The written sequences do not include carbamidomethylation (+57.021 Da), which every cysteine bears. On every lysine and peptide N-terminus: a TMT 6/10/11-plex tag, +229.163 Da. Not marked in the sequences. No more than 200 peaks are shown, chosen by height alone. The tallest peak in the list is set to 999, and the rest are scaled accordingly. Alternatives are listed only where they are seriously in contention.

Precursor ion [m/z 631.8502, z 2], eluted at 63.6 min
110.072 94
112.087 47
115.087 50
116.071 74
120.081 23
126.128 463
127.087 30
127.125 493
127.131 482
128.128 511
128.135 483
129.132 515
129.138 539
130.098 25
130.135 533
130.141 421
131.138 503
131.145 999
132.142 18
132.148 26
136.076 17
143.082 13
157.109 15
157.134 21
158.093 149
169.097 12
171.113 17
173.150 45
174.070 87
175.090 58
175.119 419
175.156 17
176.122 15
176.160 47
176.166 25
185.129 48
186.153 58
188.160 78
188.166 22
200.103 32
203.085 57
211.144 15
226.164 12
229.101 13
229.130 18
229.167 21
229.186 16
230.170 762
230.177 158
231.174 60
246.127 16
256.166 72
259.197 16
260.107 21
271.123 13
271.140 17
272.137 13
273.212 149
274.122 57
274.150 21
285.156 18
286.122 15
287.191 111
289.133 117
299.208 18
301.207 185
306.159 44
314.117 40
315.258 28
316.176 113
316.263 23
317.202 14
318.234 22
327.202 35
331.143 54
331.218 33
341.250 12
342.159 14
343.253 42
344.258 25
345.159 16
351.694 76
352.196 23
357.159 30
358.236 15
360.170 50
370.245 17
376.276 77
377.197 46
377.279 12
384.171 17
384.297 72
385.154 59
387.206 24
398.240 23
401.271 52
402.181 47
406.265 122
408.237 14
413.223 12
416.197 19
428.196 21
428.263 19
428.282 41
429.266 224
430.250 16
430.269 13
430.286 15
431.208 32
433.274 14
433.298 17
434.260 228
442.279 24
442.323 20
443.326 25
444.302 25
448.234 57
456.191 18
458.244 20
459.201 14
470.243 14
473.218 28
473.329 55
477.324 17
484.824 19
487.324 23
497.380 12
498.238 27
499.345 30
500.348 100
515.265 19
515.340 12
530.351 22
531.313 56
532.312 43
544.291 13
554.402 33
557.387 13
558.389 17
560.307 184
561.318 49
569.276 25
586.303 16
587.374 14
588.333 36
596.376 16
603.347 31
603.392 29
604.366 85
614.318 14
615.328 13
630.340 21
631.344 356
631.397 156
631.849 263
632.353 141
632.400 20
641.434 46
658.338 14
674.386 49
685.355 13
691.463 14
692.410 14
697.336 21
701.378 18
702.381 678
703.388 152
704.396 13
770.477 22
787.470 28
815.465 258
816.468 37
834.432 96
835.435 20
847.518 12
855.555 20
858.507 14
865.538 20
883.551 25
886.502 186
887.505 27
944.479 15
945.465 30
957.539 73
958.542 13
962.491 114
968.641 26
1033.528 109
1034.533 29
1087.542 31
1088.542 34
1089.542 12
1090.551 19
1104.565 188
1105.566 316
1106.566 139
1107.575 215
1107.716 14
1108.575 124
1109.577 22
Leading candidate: AQMAALAAMR
Reliability: 0.99
Modifications: only the fixed ones; Formula: C50[13C]4H96N15[15N]O14S2; Cleavages seen: 8 of 9; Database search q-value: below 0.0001; Protein match: AT-rich interactive domain-containing protein 3A (ARID3A, Q99856); Position in protein: 57-66; Protein's organism: Homo sapiens; Stretches of unproven order: none
Assigned peaks:
y1	175.119
y2	306.159
y3	377.197
y4	448.234
y5	561.318
y8	834.432
y9	962.491
b1	301.207
b2	429.266
b3	560.307
b5	702.381
b6	815.465
b7	886.502
b8	957.539
y1-H2O	157.109
y1-NH3	158.093
y2-NH3	289.133
y3-NH3	360.170
y4-NH3	431.208
y5-NH3	544.291
y9-NH3	945.465
b4-NH3	614.318
b5-NH3	685.355
a1	273.212
a2	401.271
a5	674.386
a6	787.470
a7	858.507
prec++	631.849
internal AAL	256.166
internal MAA	274.122
internal AALA	327.202
internal QMA	331.143
internal MAAL	387.206
internal QMAA	402.181
immonium R-NH3	112.087
intact tag	230.170
reporter	126.128
reporter	127.125
reporter	127.131
reporter	128.128
reporter	128.135
reporter	129.132
reporter	129.138
reporter	130.135
reporter	130.141
reporter	131.138
reporter	131.145
reporter isotope	132.142
reporter isotope	132.148
y1 isotope	176.122
intact tag isotope	231.174
b2 isotope	430.269
prec++ isotope	632.353
b5 isotope	703.388
b5 2nd isotope	704.396
b6 isotope	816.468
y8 isotope	835.435
b7 isotope	887.505
b8 isotope	958.542

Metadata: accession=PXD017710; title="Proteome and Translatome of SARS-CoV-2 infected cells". The sample material stems from Homo sapiens. Recorded for this sample: run type: fraction series; material: cells; fraction: 7. Protease: trypsin. Spectra were recorded on Q Exactive HF using HCD fragmentation.